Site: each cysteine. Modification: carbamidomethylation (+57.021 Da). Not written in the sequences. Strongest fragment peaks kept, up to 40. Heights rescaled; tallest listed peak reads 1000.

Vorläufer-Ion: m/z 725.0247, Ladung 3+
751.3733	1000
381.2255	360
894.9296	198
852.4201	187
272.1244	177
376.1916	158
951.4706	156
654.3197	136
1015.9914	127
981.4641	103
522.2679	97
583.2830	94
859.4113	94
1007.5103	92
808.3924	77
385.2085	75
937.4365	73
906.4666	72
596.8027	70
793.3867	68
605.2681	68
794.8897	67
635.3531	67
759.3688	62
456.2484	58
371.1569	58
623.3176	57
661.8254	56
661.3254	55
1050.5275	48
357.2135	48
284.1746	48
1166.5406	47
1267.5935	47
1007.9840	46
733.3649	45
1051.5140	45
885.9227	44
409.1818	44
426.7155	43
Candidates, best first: no peptide assigned
Precursor neutral mass: 2172.052 Da

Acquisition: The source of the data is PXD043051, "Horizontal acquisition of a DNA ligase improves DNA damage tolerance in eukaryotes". Origin (species): Adineta vaga. Experimental condition: material: whole animal soluble protein extract. Enzyme used for proteolysis: trypsin. Recorded on timsTOF Pro.